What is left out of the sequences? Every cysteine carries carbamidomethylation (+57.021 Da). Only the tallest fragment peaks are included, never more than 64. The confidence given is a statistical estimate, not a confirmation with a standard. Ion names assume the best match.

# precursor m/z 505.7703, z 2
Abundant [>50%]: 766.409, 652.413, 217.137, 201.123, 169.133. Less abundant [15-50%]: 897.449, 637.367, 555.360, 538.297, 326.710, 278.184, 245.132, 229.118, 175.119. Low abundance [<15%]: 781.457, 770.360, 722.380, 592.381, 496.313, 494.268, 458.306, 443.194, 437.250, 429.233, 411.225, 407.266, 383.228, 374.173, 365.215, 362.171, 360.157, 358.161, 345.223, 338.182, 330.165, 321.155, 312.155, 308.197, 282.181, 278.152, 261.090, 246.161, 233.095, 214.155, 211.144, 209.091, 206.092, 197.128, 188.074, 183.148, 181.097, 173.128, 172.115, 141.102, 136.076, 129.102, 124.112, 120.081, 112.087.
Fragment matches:
y1 +R 175.119
y2 +Y 338.182
y3 +V 437.250
y4 +T 538.297
y5 +V 637.367
y6 +E 766.409
y7 +M 897.449
b2 +LM 245.132
b3 +E 374.173
y2-NH3 321.155
a2 217.137
internal VT-CO 173.128
internal VT 201.123
internal EV 229.118
internal ME-CO 233.095
internal ME 261.090
internal EVT-H2O 312.155
internal EVT 330.165
internal MEV 360.157
internal EVTV 429.233
imm R-NH3 112.087
imm Y 136.076
Rank 1: LMEVTVYR
Est. probability: 99%
Modified residues: none
Explained intensity: 62%
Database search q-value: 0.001
Taxon: Homo sapiens
Residues the ladder does not order: none

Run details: The sample derives from Homo sapiens. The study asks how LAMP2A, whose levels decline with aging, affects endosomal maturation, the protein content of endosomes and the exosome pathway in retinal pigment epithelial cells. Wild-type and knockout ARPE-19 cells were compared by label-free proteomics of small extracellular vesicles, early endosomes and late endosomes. Fractions in SDS/DTT were cleaned with 8 M urea on filter columns, reduced and alkylated, then trypsin-digested overnight. Nano-LC on in-house C18 columns with a 113 min gradient, positive-mode top-15 DDA HCD on an Orbitrap; label-free. Experimental condition: strain: ARPE-19; material: late endosomes; genotype: wild type. Proteins were proteolysed with trypsin. Acquisition was done on Q Exactive HF.